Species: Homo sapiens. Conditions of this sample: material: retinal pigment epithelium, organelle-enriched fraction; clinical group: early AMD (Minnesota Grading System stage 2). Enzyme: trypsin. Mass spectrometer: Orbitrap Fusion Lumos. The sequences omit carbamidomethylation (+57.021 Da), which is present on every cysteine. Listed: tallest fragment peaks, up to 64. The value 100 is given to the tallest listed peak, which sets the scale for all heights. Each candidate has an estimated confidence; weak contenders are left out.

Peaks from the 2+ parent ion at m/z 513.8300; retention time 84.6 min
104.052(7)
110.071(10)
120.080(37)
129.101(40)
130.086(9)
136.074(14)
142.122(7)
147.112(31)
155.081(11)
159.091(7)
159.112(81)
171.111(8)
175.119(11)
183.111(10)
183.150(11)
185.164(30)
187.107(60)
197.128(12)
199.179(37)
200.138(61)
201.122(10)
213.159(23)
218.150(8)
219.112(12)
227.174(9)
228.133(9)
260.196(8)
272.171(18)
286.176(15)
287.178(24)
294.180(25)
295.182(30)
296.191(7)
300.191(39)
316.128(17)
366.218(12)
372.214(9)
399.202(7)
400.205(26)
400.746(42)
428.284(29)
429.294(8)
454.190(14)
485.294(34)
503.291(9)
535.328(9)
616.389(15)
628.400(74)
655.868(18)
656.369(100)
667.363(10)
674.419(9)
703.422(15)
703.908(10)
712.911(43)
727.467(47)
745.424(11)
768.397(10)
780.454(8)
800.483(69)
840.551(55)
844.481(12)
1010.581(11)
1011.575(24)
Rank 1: SVLVLSPLAK 0.99
Mods: none | Molecular formula: C48H87N11O13 | Monoisotopic mass: 1025.6485 Da | Matched intensity: 37% | Peptide ends: one end was not made by the enzyme | Residues whose order the peaks leave open: S1-V2, L5-S6, P7-L8
Annotated peaks: y1-H2O at 129.101; y1-NH3 at 130.086; y1 at 147.112; a2 at 159.112; b2 at 187.107; y2-H2O at 200.138; y2-NH3 at 201.122; y2 at 218.150; b3 at 300.191; y4 at 428.284; y6 at 628.400; y7 at 727.467; y8 at 840.551